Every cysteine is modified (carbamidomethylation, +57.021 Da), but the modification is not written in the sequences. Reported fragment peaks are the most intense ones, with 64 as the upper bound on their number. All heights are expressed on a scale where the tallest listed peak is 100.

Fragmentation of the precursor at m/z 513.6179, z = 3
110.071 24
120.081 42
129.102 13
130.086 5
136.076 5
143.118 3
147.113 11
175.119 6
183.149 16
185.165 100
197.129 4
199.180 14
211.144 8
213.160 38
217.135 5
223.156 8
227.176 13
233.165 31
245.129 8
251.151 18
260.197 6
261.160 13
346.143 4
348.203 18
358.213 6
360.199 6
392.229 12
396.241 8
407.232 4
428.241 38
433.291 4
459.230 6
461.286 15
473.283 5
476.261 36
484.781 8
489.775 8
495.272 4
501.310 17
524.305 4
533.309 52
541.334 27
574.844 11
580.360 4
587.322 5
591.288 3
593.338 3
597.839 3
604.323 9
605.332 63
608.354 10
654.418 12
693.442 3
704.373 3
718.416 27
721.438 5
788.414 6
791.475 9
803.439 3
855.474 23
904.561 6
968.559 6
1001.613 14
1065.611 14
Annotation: 175.12: y1+ | 476.26: y4+ | 591.29: y5+ | 704.37: y6+ | 803.44: y7+ | 261.16: b2+ | 459.23: y4-NH3+ | 233.17: a2+ | 120.08: F immonium | 136.08: Y immonium
Best match: LFGGYVVVIDPGFR, probability 90%
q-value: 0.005
From protein: Chromosome segregation protein ParM (GQ588_07230, A0A857DGK6)
Residues: 197-210
Organism: Dehalobacter restrictus

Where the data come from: This sample is of Dehalobacter restrictus origin. The digesting enzyme was trypsin. Mass spectrometer: Orbitrap Exploris 480. Fragmentation method: HCD.